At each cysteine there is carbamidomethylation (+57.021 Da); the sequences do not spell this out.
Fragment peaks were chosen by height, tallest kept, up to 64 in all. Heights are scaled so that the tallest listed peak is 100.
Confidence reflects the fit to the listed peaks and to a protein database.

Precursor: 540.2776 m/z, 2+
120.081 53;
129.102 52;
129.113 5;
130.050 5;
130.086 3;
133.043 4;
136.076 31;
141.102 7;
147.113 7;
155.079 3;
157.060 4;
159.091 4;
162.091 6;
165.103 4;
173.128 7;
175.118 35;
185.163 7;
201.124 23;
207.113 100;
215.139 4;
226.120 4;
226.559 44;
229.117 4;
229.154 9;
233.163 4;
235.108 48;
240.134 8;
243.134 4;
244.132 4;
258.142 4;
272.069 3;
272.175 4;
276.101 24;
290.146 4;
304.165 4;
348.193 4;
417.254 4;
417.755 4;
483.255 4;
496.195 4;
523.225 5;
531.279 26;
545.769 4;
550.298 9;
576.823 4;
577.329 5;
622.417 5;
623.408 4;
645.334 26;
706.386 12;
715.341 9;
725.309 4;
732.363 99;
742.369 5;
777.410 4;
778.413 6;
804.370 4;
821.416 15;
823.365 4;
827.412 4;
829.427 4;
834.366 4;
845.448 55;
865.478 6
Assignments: y1 +R (175.118), y2 +E (304.165), y5 +GGI (531.279), y6 +N (645.334), y7 +S (732.363), y8 +I (845.448), b2 +SF (235.108), b3 +I (348.193), y7-NH3 (715.341), a2 (207.113), int(IS-CO) (173.128), int(IS) (201.124), int(IE-CO) (215.139), int(IE) (243.134), immonium F (120.081), immonium R (129.113)
Match: SFISNGGIER
Estimated probability: 99%
Modified residues: none; Molecular formula: C46H74N14O16; Precursor mass error: -0.1 ppm; Share of listed intensity explained: 57%; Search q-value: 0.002; From protein: Methyl-accepting transducer domain-containing protein (CBS1_04925, A0AAE5XBG8); Protein's organism: Fervidobacterium changbaicum; Peptide ends: one end was not made by the enzyme

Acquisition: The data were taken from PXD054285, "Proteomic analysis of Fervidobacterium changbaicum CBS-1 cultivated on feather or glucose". In terms of species, the sample is from Fervidobacterium changbaicum. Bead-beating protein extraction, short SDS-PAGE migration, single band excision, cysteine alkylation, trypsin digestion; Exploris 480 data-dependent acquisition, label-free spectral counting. Sample conditions: strain: CBS-1; genome: CP026721. The proteins had been digested by trypsin. The mass spectrometer used for acquisition was Orbitrap Exploris 480.